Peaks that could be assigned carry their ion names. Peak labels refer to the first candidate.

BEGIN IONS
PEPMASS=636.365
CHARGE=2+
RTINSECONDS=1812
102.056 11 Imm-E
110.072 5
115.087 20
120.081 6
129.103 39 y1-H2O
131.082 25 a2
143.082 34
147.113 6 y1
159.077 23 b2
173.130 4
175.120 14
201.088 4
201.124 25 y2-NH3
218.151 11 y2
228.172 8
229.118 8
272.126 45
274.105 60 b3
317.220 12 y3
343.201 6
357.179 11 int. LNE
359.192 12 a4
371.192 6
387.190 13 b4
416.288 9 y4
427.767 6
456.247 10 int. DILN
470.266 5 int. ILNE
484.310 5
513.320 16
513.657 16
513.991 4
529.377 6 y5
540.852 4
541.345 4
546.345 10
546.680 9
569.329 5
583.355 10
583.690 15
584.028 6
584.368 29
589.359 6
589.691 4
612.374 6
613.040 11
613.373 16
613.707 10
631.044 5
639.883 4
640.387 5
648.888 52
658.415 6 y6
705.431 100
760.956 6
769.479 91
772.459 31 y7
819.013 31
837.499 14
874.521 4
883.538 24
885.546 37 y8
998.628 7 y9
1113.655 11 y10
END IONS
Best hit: SADILNEIVVAK, probability 0.99
Mods: none; Elemental formula: C56H98N14O19; Theoretical neutral mass: 1270.7133 Da; Matched intensity: 35%; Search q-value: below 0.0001; Precursor neutral mass: 1270.715 Da

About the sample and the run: Derived from Acididesulfobacillus acetoxydans. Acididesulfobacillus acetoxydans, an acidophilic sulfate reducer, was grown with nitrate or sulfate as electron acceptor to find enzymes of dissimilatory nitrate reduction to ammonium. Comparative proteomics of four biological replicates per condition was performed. The sample: strain: DSM 29876; material: cells; medium: anoxic basal medium with glycerol and yeast extract; time: mid-exponential phase; treatment: sulfate as electron acceptor (20 mM sulfate). Cleavage enzyme: trypsin. Peptides were fragmented with HCD and the spectra were recorded on Orbitrap Exploris 480.